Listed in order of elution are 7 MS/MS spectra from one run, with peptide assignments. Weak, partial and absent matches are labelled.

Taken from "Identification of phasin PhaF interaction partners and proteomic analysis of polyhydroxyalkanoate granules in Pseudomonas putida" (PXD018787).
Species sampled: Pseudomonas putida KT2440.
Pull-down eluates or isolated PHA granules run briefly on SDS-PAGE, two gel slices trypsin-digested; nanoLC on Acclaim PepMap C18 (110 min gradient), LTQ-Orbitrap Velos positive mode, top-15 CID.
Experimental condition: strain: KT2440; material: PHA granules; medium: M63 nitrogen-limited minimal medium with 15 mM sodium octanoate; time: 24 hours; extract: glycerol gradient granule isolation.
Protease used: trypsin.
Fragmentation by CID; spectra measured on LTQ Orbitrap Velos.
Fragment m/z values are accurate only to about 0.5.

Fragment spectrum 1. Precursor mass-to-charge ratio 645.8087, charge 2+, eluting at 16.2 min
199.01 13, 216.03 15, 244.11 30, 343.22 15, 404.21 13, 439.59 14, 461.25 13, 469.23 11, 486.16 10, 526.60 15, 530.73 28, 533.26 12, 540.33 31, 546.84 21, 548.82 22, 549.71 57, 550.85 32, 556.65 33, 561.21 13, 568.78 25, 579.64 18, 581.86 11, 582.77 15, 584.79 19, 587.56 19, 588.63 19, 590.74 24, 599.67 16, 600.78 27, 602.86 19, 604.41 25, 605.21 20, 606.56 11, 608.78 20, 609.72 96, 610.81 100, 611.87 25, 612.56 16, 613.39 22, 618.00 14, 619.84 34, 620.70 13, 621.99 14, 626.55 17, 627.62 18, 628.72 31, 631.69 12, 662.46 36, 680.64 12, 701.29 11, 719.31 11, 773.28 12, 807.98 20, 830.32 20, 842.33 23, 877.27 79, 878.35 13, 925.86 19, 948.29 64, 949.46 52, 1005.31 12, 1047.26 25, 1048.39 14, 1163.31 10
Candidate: unassigned

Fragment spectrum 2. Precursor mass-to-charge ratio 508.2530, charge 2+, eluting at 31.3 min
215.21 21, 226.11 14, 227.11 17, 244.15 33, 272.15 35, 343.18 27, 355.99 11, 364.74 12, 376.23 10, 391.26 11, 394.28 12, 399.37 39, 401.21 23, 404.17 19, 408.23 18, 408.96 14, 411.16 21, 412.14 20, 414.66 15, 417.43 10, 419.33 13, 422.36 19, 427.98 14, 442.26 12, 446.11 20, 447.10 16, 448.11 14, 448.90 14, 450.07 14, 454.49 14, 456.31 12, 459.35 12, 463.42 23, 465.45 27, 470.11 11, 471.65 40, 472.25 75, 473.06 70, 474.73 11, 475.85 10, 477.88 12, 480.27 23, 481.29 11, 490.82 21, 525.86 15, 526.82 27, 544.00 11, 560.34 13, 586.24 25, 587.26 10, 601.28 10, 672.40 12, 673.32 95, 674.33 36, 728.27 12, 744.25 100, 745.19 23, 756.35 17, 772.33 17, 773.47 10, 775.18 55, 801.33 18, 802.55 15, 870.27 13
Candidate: N(deam)GVASNPDLK (0.98)
Peak identities: {"a3": 244.15, "b3": 272.15, "b4": 343.18, "y8++": 422.36, "y4": 472.25, "y5": 586.24, "y5 iso1": 587.26, "y6": 673.32, "y6 iso1": 674.33, "y7": 744.25, "y7 iso1": 745.19, "b8": 756.35}

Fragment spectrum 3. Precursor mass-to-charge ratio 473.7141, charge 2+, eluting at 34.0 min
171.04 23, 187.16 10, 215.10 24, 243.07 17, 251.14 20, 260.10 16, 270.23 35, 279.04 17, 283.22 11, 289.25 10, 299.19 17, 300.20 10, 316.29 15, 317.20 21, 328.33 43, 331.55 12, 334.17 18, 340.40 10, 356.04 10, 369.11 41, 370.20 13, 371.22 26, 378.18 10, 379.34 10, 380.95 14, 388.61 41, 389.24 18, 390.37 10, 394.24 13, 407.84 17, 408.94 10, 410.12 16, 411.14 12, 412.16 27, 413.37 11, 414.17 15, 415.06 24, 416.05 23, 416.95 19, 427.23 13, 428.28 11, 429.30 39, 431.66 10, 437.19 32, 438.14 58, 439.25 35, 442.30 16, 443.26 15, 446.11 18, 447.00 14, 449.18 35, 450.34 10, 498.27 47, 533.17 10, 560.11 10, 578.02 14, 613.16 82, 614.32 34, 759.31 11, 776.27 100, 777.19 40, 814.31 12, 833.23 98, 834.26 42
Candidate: LGYDEVHN (0.99)
Peak identities: {"b2": 171.04, "y2": 270.23, "b3": 334.17, "y3": 369.11, "y3 iso1": 370.20, "y6++": 388.61, "b4": 449.18, "b4 iso1": 450.34, "y4": 498.27, "b5-H2O": 560.11, "y5": 613.16, "y5 iso1": 614.32, "y6": 776.27, "y6 iso1": 777.19, "b7": 814.31, "y7": 833.23, "y7 iso1": 834.26}

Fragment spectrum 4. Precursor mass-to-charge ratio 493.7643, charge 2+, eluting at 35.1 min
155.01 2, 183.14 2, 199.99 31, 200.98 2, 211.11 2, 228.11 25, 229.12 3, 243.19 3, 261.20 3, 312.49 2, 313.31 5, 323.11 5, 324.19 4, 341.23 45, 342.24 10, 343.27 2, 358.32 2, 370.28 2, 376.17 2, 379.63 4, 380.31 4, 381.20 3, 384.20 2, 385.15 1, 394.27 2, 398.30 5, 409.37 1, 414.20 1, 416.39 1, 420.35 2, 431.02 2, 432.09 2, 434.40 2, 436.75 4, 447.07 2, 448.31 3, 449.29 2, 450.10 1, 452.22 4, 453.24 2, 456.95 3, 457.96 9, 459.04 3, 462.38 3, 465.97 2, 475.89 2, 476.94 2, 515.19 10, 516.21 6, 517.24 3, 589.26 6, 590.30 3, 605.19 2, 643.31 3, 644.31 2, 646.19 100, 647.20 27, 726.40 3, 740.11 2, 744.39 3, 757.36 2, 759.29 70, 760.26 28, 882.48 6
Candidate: NLIGVNN(deam)GGK (0.98)
Peak identities: {"a2": 199.99, "b2": 228.11, "y3-H2O": 243.19, "y3": 261.20, "a3": 313.31, "b3-H2O": 323.11, "b3": 341.23, "a4": 370.28, "b4": 398.30, "y9++": 436.75, "y6": 589.26, "y6 iso1": 590.30, "y7": 646.19, "y7 iso1": 647.20, "b7": 726.40, "y8": 759.29, "y8 iso1": 760.26}

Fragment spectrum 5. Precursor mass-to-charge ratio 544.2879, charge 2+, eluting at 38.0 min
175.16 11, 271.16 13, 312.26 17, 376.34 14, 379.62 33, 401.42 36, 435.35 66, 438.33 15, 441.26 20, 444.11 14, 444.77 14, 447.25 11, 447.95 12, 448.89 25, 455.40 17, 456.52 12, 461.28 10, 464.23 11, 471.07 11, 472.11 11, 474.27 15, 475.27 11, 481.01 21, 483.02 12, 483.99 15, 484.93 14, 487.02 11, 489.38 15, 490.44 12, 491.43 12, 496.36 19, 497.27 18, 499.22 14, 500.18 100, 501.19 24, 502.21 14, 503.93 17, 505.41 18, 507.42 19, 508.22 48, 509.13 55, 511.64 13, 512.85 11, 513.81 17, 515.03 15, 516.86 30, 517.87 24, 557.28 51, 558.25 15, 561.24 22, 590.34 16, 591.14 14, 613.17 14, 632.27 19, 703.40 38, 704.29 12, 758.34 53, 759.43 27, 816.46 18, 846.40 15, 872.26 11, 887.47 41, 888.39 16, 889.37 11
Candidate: AQ(deam)ALAASLGER (0.80); or AQALAASLGER isolated at M+1 (0.10)
Peak identities for the leading candidate: {"y1": 175.16, "y4": 474.27, "y5": 561.24, "y6": 632.27, "y7": 703.40, "y7 iso1": 704.29, "y8": 816.46, "y9": 887.47, "y9 iso1": 888.39}

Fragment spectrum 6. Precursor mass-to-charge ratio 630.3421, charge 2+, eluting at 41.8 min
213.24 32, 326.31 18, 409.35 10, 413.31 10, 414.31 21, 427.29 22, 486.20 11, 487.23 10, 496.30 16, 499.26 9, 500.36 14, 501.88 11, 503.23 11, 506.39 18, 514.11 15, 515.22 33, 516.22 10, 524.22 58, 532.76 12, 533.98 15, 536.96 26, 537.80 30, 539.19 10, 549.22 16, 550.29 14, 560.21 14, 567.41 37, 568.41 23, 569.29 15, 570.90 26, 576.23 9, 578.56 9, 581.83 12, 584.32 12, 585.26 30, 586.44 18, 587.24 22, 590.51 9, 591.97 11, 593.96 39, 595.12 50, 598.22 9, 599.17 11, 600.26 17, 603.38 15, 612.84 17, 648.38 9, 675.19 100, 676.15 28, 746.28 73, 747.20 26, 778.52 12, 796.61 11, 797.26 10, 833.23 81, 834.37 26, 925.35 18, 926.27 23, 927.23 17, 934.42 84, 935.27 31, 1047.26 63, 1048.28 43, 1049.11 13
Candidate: LVLTSAN(deam)GQDIK (0.98)
Peak identities: {"b2": 213.24, "b3": 326.31, "b4": 427.29, "a5 or y4-NH3": 486.20, "b5-H2O": 496.30, "y4": 503.23, "b5": 514.11, "y10++": 524.22, "y5": 560.21, "b6": 585.26, "y6": 675.19, "y6 iso1": 676.15, "y7": 746.28, "y7 iso1": 747.20, "y8": 833.23, "y8 iso1": 834.37, "y9": 934.42, "y9 iso1": 935.27, "y10": 1047.26, "y10 iso1": 1048.28}

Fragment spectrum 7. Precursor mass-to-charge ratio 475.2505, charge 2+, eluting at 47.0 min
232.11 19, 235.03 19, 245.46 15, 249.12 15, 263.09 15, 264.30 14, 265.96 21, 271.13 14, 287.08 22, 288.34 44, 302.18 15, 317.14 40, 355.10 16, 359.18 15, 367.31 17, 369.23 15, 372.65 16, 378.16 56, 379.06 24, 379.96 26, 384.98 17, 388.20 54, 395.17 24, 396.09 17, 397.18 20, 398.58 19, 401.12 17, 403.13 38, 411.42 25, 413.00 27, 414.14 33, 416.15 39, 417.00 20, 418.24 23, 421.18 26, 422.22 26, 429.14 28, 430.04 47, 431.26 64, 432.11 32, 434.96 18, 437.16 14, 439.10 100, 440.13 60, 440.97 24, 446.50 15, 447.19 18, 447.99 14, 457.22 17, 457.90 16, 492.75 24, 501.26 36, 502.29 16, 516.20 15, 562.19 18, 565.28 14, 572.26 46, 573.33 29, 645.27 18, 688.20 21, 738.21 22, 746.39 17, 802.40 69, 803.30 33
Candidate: FN(deam)DALALGK (0.98)
Peak identities: {"a2": 235.03, "b2": 263.09, "y3": 317.14, "b3": 378.16, "y4": 388.20, "y5": 501.26, "y5 iso1": 502.29, "b5": 562.19, "y6": 572.26, "b7": 746.39, "y8": 802.40}